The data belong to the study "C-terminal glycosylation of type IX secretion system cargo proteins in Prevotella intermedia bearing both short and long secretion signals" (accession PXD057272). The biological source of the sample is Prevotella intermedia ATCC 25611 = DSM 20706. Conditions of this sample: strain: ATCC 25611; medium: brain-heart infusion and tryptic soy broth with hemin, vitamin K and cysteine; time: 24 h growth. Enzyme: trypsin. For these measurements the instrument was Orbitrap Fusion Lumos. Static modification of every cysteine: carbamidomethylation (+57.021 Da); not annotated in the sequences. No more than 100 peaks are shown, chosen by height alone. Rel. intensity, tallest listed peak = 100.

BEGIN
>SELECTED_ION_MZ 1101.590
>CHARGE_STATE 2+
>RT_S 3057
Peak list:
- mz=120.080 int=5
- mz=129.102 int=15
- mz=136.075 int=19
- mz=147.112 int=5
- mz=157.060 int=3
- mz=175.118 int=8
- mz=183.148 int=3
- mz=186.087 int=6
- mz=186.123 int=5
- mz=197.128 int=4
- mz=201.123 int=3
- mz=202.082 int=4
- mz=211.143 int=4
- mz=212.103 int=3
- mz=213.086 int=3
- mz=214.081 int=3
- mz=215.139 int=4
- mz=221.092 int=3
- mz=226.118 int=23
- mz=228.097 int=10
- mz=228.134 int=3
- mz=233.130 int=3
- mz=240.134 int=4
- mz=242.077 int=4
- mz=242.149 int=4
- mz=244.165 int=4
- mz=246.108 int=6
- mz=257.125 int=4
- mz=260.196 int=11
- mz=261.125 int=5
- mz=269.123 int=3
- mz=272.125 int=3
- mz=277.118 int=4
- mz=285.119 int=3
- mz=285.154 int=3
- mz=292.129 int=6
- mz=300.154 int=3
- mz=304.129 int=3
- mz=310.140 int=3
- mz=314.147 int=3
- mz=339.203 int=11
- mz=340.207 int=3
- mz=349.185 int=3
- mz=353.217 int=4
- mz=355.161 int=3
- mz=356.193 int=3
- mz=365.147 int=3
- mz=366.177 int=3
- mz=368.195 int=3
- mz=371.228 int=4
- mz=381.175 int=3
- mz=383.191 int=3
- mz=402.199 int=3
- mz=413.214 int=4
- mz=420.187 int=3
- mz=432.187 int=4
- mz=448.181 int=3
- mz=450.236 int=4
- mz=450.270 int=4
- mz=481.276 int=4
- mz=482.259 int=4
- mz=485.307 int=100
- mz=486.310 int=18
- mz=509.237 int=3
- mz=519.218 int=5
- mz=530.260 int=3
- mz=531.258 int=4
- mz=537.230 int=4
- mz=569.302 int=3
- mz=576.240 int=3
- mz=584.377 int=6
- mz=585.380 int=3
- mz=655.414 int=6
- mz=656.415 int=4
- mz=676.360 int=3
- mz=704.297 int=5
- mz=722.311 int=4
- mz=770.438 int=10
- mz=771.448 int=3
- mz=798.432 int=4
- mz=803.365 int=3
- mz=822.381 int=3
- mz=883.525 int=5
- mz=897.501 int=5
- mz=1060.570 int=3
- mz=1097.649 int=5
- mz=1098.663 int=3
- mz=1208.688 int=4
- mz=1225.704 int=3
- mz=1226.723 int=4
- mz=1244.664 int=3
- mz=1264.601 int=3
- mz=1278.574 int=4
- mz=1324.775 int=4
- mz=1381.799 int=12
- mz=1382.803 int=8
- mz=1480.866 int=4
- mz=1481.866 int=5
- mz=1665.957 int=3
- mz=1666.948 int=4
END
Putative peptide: SSAYGAGQVGVQTLIDAVPQIK
Conf.: 99%
Modified residues: none
Chemical formula: C97H160N26O32
Share of listed intensity explained: 71%
Backbone bonds with an ion: 15 of 21
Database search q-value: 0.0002
Neutral mass: 2201.165 Da
Termini: one end was not made by the enzyme
Peak assignments: 147.112 is y1 +K | 260.196 is y2 +I | 485.307 is y4 +PQ | 584.377 is y5 +V | 655.414 is y6 +A | 770.438 is y7 +D | 883.525 is y8 +I | 1097.649 is y10 +TL | 1225.704 is y11 +Q | 1324.775 is y12 +V | 1381.799 is y13 +G | 1480.866 is y14 +V | 1665.957 is y16 +GQ | 897.501 is y18 2+ +GA | 246.108 is b3 +SSA | 537.230 is b6 +YGA | 722.311 is b8 +GQ | 129.102 is y1-H2O | 371.228 is y3-NH3 | 1208.688 is y11-NH3 | 157.060 is b2-H2O | 228.097 is b3-H2O | 448.181 is b5-H2O | 519.218 is b6-H2O | 576.240 is b7-H2O | 704.297 is b8-H2O | 803.365 is b9-H2O | 509.237 is a6 | 186.087 is int GQ | 197.128 is int VP | 215.139 is int TL | 221.092 is int YG | 226.118 is int PQ | 228.134 is int QV | 242.149 is int QI | 257.125 is int AGQ | 285.154 is int GQV | 292.129 is int AYG | 300.154 is int IDA | 314.147 is int GAGQ | 339.203 is int PQI | 356.193 is int AGQV | 383.191 is int DAVP | 136.075 is Imm-Y | 340.207 is int PQI M+1 | 486.310 is y4 M+1 | 585.380 is y5 M+1 | 656.415 is y6 M+1 | 771.448 is y7 M+1 | 1382.803 is y13 M+1 | 1481.866 is y14 M+1 | 1666.948 is y16 M+1